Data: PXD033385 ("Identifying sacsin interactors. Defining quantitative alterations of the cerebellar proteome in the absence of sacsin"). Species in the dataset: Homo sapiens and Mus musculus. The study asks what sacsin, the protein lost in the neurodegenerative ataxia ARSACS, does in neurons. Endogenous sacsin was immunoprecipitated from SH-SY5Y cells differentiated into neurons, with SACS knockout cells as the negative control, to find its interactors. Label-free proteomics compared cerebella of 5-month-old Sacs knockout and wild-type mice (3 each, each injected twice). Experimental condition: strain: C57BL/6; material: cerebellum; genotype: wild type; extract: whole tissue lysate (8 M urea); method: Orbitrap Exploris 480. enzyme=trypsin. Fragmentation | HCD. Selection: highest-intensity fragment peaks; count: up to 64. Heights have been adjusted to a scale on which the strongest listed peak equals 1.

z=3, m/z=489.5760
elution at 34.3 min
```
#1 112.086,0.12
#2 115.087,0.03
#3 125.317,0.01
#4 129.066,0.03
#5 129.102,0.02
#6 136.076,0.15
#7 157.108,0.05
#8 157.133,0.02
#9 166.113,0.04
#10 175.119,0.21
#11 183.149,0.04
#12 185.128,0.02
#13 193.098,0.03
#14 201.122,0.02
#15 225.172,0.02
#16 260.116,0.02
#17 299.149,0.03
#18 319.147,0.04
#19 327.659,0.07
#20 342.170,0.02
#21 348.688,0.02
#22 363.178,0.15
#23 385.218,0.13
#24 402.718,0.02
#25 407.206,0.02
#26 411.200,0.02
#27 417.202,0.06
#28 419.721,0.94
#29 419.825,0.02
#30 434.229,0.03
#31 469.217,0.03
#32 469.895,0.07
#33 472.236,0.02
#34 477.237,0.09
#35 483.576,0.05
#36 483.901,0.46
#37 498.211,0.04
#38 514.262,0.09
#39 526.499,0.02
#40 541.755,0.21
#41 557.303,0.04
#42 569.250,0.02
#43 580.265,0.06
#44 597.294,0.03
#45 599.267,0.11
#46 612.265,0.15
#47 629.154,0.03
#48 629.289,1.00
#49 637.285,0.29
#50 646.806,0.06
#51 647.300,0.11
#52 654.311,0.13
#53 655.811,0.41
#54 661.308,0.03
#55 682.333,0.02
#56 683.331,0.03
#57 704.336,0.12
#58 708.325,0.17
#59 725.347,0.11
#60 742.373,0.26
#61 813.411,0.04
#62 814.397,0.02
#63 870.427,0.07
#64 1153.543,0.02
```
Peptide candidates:
#1 RLDEDLAGYCRR - 0.99
Modifications: none | Theoretical neutral mass: 1465.7096 Da | Error: -2.3 ppm | Share of listed intensity explained: 89% | Cleavages seen: 11 of 11 | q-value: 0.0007 | Organism: Mus musculus | Stretches of unproven order: none
Peak annotations: y1 +R at 175.119; y2(2+) +R at 166.113; y3 +C at 434.229; y4 +Y at 597.294; y4(2+) at 299.149; y5 +G at 654.311; y5(2+) at 327.659; y6 +A at 725.347; y6(2+) at 363.178; y7(2+) +L at 419.721; y8(2+) +D at 477.237; y9(2+) +E at 541.755; y10(2+) +D at 599.267; y11(2+) +L at 655.811; b3 +RLD at 385.218; b4 +E at 514.262; b5 +D at 629.289; b6 +L at 742.373; b7 +A at 813.411; b7(2+) at 407.206; b8 +G at 870.427; b11(2+) +YCR at 646.806; y1-H2O at 157.108; y3-NH3 at 417.202; y4-NH3 at 580.265; y5-NH3 at 637.285; y5-NH3(2+) at 319.147; y6-NH3 at 708.325; y11-NH3(2+) at 647.300; b5-NH3 at 612.265; precursor-H2O(3+) at 483.576; precursor-NH3(3+) at 483.901; int AG at 129.066; int LA-CO at 157.133; int LA at 185.128; int CR at 260.116; Imm-R-NH3 at 112.086; Imm-Y at 136.076